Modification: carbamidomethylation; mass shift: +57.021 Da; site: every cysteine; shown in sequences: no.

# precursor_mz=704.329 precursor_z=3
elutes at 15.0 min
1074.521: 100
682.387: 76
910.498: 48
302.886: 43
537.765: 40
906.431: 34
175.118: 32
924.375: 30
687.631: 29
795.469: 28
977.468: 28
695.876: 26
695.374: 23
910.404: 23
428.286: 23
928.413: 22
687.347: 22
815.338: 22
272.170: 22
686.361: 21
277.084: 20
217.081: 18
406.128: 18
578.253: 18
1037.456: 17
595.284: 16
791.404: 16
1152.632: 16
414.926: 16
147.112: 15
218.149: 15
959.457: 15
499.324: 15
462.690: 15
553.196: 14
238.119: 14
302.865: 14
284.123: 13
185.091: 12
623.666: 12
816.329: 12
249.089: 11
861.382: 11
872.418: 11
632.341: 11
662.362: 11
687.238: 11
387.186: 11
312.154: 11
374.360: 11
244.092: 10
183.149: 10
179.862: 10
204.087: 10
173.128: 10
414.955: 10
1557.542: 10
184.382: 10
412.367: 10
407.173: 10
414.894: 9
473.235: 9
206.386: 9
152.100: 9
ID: M(ox)EEFKDQLPADECNKLK 99%
PTMs: oxidation on M1
Explained intensity: 33%
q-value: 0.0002
Organism: Mus musculus
Assignments: y1+ 147.112 | a2+ 249.089 | b2+ 277.084 | int PAD 284.123 | b3+ 406.128 | b7++ 462.690 | y9++ 537.765 | b4+ 553.196 | y5+ 662.362 | int PADECN 687.238 | y6+ 791.404 | y7+ 906.431 | b7+ 924.375 | y8-H2O+ 959.457 | y8+ 977.468 | b8+ 1037.456 | y9+ 1074.521

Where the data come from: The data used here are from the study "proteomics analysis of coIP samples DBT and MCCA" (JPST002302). Species: Mus musculus. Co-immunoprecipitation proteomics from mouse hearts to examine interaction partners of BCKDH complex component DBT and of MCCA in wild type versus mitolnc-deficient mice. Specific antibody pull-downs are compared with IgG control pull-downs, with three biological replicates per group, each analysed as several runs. Recorded for this sample: genotype: wild type; treatment: anti-MCCA antibody pull-down. Digested with trypsin. Fragmentation was carried out by HCD, with Q Exactive as the instrument.